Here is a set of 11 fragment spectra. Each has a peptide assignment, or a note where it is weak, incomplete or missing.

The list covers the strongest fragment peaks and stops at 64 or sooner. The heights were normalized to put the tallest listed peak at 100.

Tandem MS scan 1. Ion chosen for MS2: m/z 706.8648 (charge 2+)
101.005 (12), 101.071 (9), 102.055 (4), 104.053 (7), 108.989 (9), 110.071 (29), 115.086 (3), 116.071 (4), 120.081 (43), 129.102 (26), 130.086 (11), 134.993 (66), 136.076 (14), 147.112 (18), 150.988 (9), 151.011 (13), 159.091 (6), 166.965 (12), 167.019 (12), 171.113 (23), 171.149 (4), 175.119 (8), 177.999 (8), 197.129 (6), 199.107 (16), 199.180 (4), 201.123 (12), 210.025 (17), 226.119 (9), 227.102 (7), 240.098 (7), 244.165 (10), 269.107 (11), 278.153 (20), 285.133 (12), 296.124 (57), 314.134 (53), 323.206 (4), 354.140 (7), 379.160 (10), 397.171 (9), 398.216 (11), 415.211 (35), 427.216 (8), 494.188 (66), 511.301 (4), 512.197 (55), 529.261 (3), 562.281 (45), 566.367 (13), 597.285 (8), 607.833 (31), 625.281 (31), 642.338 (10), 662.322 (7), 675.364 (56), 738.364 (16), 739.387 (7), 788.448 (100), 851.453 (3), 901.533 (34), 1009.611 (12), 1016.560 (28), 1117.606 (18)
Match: [Gln->pyro-Glu]-QSPTDILLFHMK
Probability correct: 0.99
Modified residues: cyclisation to pyroglutamate on the N-terminus | Calculated monoisotopic mass: 1411.7170 Da | Protein's organism: Homo sapiens
Fragment assignments:
m/z 788.448: y6
m/z 494.188: b5-H2O
m/z 296.124: b3
m/z 675.364: y5
m/z 512.197: b5
m/z 314.134: int(PTD)
m/z 562.281: y4
m/z 120.081: F immonium
m/z 415.211: y3
m/z 901.533: y7
m/z 625.281: b6
m/z 607.833: y10++
m/z 110.071: H immonium
m/z 1016.560: y8
m/z 129.102: y1-H2O
m/z 171.113: int(PT-CO)
m/z 278.153: y2
m/z 1117.606: y9
m/z 147.112: y1
m/z 199.107: int(PT)
m/z 738.364: b7
m/z 285.133: int(FH)
m/z 398.216: int(LFH)
m/z 130.086: y1-NH3
m/z 269.107: int(HM)
m/z 379.160: b4-H2O
m/z 642.338: y11-H2O++
m/z 397.171: b4
m/z 101.071: Q immonium
m/z 597.285: a6
m/z 427.216: int(PTDI)
m/z 104.053: M immonium
m/z 511.301: int(LLFH)
m/z 529.261: int(LFHM)
m/z 851.453: b8

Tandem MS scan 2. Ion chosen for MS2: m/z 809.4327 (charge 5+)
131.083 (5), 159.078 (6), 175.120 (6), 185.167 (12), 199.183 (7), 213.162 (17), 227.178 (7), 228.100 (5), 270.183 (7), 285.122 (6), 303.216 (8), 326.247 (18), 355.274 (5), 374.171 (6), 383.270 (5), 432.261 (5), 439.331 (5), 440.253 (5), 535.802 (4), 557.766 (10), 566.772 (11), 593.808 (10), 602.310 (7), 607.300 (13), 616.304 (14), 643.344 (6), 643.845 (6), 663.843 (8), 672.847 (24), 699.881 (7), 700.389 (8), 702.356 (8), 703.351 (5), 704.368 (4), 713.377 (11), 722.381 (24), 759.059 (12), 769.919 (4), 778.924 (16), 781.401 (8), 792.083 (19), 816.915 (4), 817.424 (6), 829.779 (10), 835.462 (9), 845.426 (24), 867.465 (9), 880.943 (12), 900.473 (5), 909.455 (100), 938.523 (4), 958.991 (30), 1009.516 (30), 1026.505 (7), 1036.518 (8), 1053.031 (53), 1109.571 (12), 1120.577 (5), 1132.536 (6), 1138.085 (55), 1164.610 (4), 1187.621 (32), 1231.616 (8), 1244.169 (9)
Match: ASSGASGGKIDNSVLVLIVGLSTVGAGAYAYKTMKEDEKR
Probability correct: 0.99
Modified residues: none | Calculated monoisotopic mass: 4042.1045 Da | Protein's organism: Homo sapiens
Fragment assignments:
m/z 909.455: y16++
m/z 1138.085: y21++
m/z 1053.031: y19++
m/z 1187.621: y22++
m/z 958.991: y17++
m/z 1009.516: y18++
m/z 672.847: b15++
m/z 722.381: b16++
m/z 845.426: y14++
m/z 792.083: y22+++
m/z 326.247: int(LVL)
m/z 213.162: int(VL)
m/z 778.924: b17++
m/z 616.304: b14++
m/z 607.300: b14-H2O++
m/z 1109.571: y20++
m/z 880.943: y15++
m/z 759.059: y21+++
m/z 185.167: int(VL-CO)
m/z 566.772: b13++
m/z 713.377: b16-H2O++
m/z 829.779: y23+++
m/z 557.766: b13-H2O++
m/z 867.465: y24+++
m/z 835.462: b18++
m/z 1244.169: y23++
m/z 303.216: y2
m/z 1036.518: y8
m/z 663.843: b15-H2O++
m/z 1231.616: b14
m/z 781.401: y12++
m/z 702.356: y19+++
m/z 270.183: int(IVG)
m/z 227.178: int(LI)
m/z 199.183: int(LI-CO)
m/z 159.078: b2
m/z 374.171: b5
m/z 175.120: y1
m/z 1132.536: b13
m/z 817.424: y13++ isotope
m/z 285.122: b4-H2O
m/z 228.100: b3-H2O
m/z 383.270: int(LIVG)
m/z 439.331: int(LVLI)
m/z 432.261: y3
m/z 131.083: a2
m/z 703.351: b9
m/z 769.919: b17-H2O++
m/z 816.915: y13++
m/z 1164.610: y9

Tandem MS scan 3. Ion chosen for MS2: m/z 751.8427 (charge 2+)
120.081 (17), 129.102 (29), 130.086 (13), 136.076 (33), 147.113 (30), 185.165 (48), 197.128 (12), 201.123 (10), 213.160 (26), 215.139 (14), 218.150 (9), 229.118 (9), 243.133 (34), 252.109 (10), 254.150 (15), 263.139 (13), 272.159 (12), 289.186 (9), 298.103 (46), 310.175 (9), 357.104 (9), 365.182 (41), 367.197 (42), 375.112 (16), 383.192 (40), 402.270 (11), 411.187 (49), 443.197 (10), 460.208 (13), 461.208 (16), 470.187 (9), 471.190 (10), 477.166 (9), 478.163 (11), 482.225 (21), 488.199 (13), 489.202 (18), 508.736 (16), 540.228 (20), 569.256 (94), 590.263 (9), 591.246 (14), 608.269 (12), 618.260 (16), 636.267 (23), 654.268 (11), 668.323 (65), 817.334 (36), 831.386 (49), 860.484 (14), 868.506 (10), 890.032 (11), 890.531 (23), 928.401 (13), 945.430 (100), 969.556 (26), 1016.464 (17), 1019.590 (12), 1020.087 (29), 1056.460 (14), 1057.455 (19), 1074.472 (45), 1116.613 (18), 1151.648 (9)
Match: QGELENYVSDGYK selected as M+1
Probability correct: 0.85
Alternatives: Q[Deamidated]GELENYVSDGYK (prob. 0.05)
Deamidation and a 13C precursor both add about 1 Da.
Modified residues: none | Calculated monoisotopic mass: 1500.6733 Da | Protein's organism: Homo sapiens
Fragment assignments for the first candidate:
m/z 945.430: y8
m/z 569.256: y5
m/z 668.323: y6
m/z 831.386: y7
m/z 411.187: b4-NH3
m/z 298.103: b3-NH3
m/z 1074.472: y9
m/z 367.197: y3
m/z 817.334: b7-NH3
m/z 243.133: int(EL)
m/z 136.076: Y immonium
m/z 147.113: y1
m/z 129.102: y1-H2O
m/z 482.225: y4
m/z 540.228: b5-NH3
m/z 1057.455: y9-NH3
m/z 1056.460: y9-H2O
m/z 215.139: int(EL-CO)
m/z 263.139: int(YV)
m/z 928.401: y8-NH3
m/z 130.086: y1-NH3
m/z 654.268: b6-NH3
m/z 310.175: y2

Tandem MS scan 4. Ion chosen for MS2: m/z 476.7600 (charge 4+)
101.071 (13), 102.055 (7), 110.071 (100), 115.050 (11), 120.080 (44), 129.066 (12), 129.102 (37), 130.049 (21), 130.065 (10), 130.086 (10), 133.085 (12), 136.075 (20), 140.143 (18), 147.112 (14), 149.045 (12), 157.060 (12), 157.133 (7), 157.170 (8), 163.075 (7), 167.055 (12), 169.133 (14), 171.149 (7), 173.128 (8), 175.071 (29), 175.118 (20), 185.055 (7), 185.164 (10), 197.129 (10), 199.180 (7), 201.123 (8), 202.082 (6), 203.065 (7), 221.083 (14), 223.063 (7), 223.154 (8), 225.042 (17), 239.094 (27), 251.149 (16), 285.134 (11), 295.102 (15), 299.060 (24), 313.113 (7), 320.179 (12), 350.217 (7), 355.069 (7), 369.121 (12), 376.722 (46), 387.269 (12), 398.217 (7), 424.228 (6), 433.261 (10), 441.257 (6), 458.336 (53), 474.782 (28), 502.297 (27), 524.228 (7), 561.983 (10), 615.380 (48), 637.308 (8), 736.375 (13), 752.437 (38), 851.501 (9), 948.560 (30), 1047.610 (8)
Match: DSQQFHLVPVHLDRVL selected as M+1
Probability correct: 0.90
Modified residues: none | Calculated monoisotopic mass: 1902.0112 Da | Protein's organism: Homo sapiens
Fragment assignments:
m/z 110.071: H immonium
m/z 615.380: y5
m/z 376.722: y6++
m/z 120.080: F immonium
m/z 752.437: y6
m/z 948.560: y8
m/z 175.071: a2
m/z 474.782: y8++
m/z 502.297: y4
m/z 251.149: int(HL)
m/z 169.133: int(VP-CO)
m/z 101.071: Q immonium
m/z 387.269: y3
m/z 285.134: int(FH)
m/z 197.129: int(VP)
m/z 433.261: y11+++
m/z 851.501: y7
m/z 223.154: int(HL-CO)
m/z 203.065: b2
m/z 350.217: int(HLV)
m/z 398.217: int(FHL)
m/z 313.113: b3-H2O
m/z 185.055: b2-H2O

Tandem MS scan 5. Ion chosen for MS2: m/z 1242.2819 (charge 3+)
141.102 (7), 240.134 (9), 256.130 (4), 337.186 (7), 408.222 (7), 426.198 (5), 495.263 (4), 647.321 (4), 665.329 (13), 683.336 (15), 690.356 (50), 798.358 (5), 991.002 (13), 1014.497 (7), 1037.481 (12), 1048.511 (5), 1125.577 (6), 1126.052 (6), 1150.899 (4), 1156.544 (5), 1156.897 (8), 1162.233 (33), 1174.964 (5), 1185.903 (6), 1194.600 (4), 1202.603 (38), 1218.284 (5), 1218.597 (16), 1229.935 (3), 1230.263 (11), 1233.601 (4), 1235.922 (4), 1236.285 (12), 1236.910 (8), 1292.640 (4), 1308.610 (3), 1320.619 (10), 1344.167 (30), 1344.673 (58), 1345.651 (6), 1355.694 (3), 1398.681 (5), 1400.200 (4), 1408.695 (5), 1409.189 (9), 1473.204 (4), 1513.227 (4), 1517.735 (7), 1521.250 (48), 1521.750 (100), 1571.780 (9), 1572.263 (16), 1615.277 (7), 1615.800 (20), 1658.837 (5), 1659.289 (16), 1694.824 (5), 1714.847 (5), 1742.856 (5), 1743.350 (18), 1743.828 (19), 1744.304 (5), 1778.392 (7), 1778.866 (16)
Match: APAPASSTPQEPWPGPTAPSPTSRPPWAVDPAFAER selected as M+1
Probability correct: 0.70
Alternatives: APAPASSTPQ[Deamidated]EPWPGPTAPSPTSRPPWAVDPAFAER (prob. 0.15)
Deamidation and a 13C precursor both add about 1 Da.
Protein's organism: Homo sapiens
Fragment assignments for the first candidate:
m/z 1521.750: y28++ isotope
m/z 1344.673: y25++ isotope
m/z 690.356: y6
m/z 1521.250: y28++
m/z 1202.603: y23++
m/z 1162.233: y33+++
m/z 1344.167: y25++
m/z 1743.828: b18
m/z 1743.350: y33++ isotope
m/z 1778.866: y16-H2O
m/z 683.336: b8
m/z 665.329: b8-H2O
m/z 991.002: y18++
m/z 1236.285: precursor-NH3+++
m/z 1037.481: b11
m/z 1320.619: b13
m/z 1409.189: y26++ isotope
m/z 1571.780: b16
m/z 240.134: b3
m/z 337.186: b4
m/z 1517.735: b30++
m/z 408.222: b5
m/z 1615.277: y30++
m/z 1778.392: y34++
m/z 141.102: a2
m/z 1125.577: y21++
m/z 1658.837: y31++
m/z 1742.856: y33++
m/z 1408.695: y26++
m/z 1235.922: precursor-H2O+++
m/z 256.130: int(PAS)
m/z 495.263: b6
m/z 1400.200: y26-NH3++
m/z 1233.601: b25++
m/z 1355.694: y12

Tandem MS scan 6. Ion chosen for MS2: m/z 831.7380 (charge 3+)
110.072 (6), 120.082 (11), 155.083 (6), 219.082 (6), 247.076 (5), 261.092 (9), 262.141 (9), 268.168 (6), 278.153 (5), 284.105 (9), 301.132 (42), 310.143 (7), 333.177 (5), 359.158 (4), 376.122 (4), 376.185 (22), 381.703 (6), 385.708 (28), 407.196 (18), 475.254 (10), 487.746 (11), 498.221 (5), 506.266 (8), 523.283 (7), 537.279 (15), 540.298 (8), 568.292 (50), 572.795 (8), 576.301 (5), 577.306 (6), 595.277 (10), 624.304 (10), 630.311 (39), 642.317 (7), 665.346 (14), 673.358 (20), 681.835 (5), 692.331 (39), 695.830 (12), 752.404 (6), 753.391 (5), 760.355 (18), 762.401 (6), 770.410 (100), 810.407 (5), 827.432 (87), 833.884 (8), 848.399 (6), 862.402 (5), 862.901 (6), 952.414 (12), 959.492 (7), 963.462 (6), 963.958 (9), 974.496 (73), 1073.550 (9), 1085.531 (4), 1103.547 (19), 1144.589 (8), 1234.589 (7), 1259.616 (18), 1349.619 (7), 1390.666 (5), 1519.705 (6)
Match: YHPGLPPPDVADMEFGPPTVNDK
Probability correct: 0.99
Modified residues: none | Calculated monoisotopic mass: 2492.1682 Da | Protein's organism: Homo sapiens
Fragment assignments:
m/z 770.410: y7
m/z 827.432: y8
m/z 974.496: y9
m/z 568.292: b5
m/z 301.132: b2
m/z 630.311: b12++
m/z 385.708: y7++
m/z 376.185: y3
m/z 673.358: y6
m/z 1103.547: y10
m/z 407.196: int(PPPD)
m/z 1259.616: b12
m/z 760.355: b14++
m/z 537.279: b10++
m/z 665.346: b6
m/z 695.830: b13++
m/z 487.746: b9++
m/z 120.082: F immonium
m/z 595.277: int(PPDVAD)
m/z 624.304: int(PPTVND)
m/z 475.254: y4
m/z 261.092: int(ME)
m/z 963.958: y18++ isotope
m/z 1073.550: b10
m/z 262.141: y2
m/z 540.298: a5
m/z 1144.589: b11
m/z 572.795: b11++
m/z 833.884: b15++
m/z 506.266: int(PPPDV)
m/z 310.143: int(PPD)
m/z 1349.619: y12
m/z 1234.589: y11
m/z 577.306: int(PPPDVA)
m/z 963.462: y18++
m/z 110.072: H immonium
m/z 1519.705: b14
m/z 862.901: b16++ isotope
m/z 762.401: b7
m/z 155.083: int(PG)
m/z 381.703: b7++
m/z 219.082: int(DM-CO)
m/z 268.168: int(PGL)
m/z 752.404: y7-H2O
m/z 810.407: y8-NH3
m/z 333.177: b6++
m/z 498.221: int(PDVAD)
m/z 1390.666: b13
m/z 753.391: y7-NH3
m/z 862.402: b16++
m/z 576.301: y5
m/z 247.076: int(DM)
m/z 359.158: y3-NH3
m/z 1085.531: y10-H2O
m/z 376.122: int(DME)

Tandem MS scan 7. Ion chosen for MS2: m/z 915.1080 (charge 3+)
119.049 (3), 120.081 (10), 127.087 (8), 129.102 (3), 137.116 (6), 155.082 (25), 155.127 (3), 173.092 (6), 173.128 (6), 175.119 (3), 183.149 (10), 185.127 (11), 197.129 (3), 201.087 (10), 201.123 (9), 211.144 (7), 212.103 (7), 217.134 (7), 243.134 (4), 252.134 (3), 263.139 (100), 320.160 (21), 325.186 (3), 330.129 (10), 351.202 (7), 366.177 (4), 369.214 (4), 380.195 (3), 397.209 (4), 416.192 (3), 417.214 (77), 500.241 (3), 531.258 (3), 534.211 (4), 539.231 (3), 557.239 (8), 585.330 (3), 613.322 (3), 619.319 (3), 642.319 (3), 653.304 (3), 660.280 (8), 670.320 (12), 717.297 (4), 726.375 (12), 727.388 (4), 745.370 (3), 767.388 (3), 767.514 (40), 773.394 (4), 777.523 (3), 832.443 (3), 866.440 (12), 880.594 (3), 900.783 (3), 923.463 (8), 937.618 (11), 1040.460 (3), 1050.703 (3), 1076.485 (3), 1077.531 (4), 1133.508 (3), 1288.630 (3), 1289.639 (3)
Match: IEGPLC[Carbamidomethyl]PVGPGPGGPGPAGPM[Oxidation]GPFNPGPF
Probability correct: 0.98
Modified residues: carbamidomethylation on C6 and oxidation on M21 | Calculated monoisotopic mass: 2742.2934 Da | Protein's organism: Homo sapiens
Fragment assignments:
m/z 263.139: y2
m/z 417.214: y4
m/z 155.082: int(GP)
m/z 320.160: y3
m/z 866.440: b8
m/z 670.320: b6
m/z 120.081: F immonium
m/z 183.149: int(PL-CO)
m/z 660.280: int(PM[Oxidation]GPFN)
m/z 923.463: b9
m/z 127.087: int(GP-CO)
m/z 351.202: int(PVGP)
m/z 211.144: int(PL)
m/z 212.103: int(NP)
m/z 369.214: a4
m/z 397.209: b4
m/z 366.177: int(NPGP)
m/z 1077.531: b11
m/z 243.134: b2
m/z 531.258: y5
m/z 252.134: int(PGP)
m/z 1133.508: y11
m/z 1289.639: b14 isotope
m/z 1288.630: b14
m/z 416.192: int(GPFN)
m/z 767.388: b7
m/z 197.129: int(PV)
m/z 1076.485: y10
m/z 380.195: int(PGPAG)

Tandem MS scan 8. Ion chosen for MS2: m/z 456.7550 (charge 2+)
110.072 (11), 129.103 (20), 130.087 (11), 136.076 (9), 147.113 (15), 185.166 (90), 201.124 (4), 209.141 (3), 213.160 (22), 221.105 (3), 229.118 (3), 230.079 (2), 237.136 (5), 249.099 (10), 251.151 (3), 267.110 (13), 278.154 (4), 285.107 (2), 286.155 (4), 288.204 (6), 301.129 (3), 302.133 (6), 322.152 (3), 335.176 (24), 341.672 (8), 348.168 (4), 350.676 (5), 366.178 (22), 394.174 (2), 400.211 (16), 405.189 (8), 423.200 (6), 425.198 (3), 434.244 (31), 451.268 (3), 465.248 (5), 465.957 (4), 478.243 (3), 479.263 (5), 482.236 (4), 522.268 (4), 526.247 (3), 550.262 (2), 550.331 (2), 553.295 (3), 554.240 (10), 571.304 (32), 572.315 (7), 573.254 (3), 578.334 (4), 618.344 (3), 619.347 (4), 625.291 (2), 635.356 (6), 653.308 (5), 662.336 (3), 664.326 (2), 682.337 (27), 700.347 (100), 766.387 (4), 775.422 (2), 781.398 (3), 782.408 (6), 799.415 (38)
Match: LVEHVGMK
Probability correct: 0.99
Modified residues: none | Calculated monoisotopic mass: 911.4899 Da | Protein's organism: Homo sapiens
Fragment assignments:
m/z 700.347: y6
m/z 185.166: a2
m/z 799.415: y7
m/z 571.304: y5
m/z 434.244: y4
m/z 682.337: y6-H2O
m/z 335.176: y3
m/z 366.178: int(VEH)
m/z 213.160: b2
m/z 129.103: y1-H2O
m/z 400.211: y7++
m/z 147.113: y1
m/z 267.110: int(EH)
m/z 110.072: H immonium
m/z 130.087: y1-NH3
m/z 249.099: int(EH-H2O)
m/z 341.672: y6-H2O++
m/z 635.356: b6
m/z 423.200: int(EHVG)
m/z 479.263: b4
m/z 237.136: int(HV)
m/z 465.248: int(VEHV)
m/z 350.676: y6++
m/z 286.155: y5++
m/z 201.124: int(VE-CO)
m/z 278.154: y2
m/z 578.334: b5
m/z 348.168: int(VEH-H2O)
m/z 766.387: b7
m/z 425.198: int(HVGM)
m/z 229.118: int(VE)
m/z 209.141: int(HV-CO)
m/z 781.398: y7-H2O
m/z 451.268: a4

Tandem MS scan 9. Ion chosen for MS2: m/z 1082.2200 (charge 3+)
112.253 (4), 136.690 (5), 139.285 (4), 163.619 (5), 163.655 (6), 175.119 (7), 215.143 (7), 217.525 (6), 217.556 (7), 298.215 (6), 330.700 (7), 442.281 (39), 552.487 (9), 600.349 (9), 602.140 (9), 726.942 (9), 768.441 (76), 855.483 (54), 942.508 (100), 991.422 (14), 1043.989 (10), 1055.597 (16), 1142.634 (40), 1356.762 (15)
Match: SNGSSGGWSAVLQASNGNTLTISISSPASAPIGR
Probability correct: 0.90
Modified residues: none | Calculated monoisotopic mass: 3243.6120 Da | Protein's organism: Homo sapiens
Fragment assignments:
m/z 942.508: y10
m/z 768.441: y8
m/z 855.483: y9
m/z 1142.634: y12
m/z 442.281: y4
m/z 1055.597: y11
m/z 1356.762: y14
m/z 600.349: y6
m/z 175.119: y1
m/z 215.143: int(TL)

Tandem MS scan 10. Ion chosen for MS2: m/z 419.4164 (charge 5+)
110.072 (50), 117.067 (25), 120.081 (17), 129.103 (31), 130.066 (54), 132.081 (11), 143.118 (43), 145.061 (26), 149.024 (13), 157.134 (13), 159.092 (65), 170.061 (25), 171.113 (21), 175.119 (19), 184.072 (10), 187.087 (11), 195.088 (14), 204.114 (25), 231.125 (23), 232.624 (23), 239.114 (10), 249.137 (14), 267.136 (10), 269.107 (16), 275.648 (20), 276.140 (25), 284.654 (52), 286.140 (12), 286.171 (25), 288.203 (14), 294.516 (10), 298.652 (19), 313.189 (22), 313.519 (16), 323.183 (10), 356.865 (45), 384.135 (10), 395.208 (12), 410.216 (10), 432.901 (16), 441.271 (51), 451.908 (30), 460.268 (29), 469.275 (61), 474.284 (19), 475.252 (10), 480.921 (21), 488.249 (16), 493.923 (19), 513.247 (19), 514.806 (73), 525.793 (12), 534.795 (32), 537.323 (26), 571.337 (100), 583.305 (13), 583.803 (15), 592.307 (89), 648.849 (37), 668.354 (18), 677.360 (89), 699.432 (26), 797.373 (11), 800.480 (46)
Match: KHGSWGSGLDMHTKPWIR
Probability correct: 0.99
Modified residues: none | Calculated monoisotopic mass: 2092.0425 Da | Protein's organism: Homo sapiens
Fragment assignments:
m/z 571.337: y4
m/z 677.360: y11++
m/z 592.307: y9++
m/z 159.092: W immonium
m/z 469.275: y7++
m/z 110.072: H immonium
m/z 800.480: y6
m/z 356.865: y8+++
m/z 143.118: int(GL-CO)
m/z 648.849: y10++
m/z 534.795: y8++
m/z 451.908: y11+++
m/z 460.268: y7-H2O++
m/z 145.061: int(GS)
m/z 699.432: y5
m/z 117.067: int(GS-CO)
m/z 286.171: y4++
m/z 480.921: y12+++
m/z 171.113: int(GL)
m/z 474.284: y3
m/z 175.119: y1
m/z 298.652: b5++
m/z 513.247: b10++
m/z 668.354: y11-H2O++
m/z 269.107: int(MH)
m/z 432.901: y10+++
m/z 583.803: y9-H2O++ isotope
m/z 288.203: y2
m/z 195.088: int(HG)
m/z 249.137: b2-NH3
m/z 583.305: y9-H2O++
m/z 395.208: y9+++
m/z 286.140: int(GLD)
m/z 525.793: y8-H2O++
m/z 797.373: b8
m/z 239.114: int(HT)
m/z 410.216: b4
m/z 384.135: int(DMH)
m/z 323.183: b3

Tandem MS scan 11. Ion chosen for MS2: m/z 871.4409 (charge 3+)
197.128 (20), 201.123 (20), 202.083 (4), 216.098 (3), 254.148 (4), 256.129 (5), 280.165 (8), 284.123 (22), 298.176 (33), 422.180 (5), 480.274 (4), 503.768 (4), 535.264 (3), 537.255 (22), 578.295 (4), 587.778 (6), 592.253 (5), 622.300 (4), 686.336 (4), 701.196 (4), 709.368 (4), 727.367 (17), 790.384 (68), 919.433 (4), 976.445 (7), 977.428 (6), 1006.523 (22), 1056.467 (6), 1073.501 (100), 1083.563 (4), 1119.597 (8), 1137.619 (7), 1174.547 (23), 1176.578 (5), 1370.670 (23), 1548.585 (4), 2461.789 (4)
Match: [Carbamyl]-DIVMTQTPLSLPVTPGEPASISC[Carbamidomethyl]R
Probability correct: 0.90
Modified residues: carbamylation on the N-terminus and carbamidomethylation on C23 | Calculated monoisotopic mass: 2611.2986 Da
Fragment assignments:
m/z 1073.501: y10
m/z 790.384: y7
m/z 298.176: int(PLS)
m/z 1370.670: y13
m/z 1174.547: y11
m/z 537.255: y10++
m/z 284.123: int(PGE)
m/z 201.123: int(LS)
m/z 197.128: int(PV)
m/z 280.165: int(PLS-H2O)
m/z 976.445: y9
m/z 587.778: y11++
m/z 1056.467: y10-NH3
m/z 256.129: int(TPG)
m/z 422.180: y3
m/z 622.300: y5
m/z 919.433: y8
m/z 535.264: y4

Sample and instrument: The sample material stems from Homo sapiens. For these spectra the fragmentation method was HCD.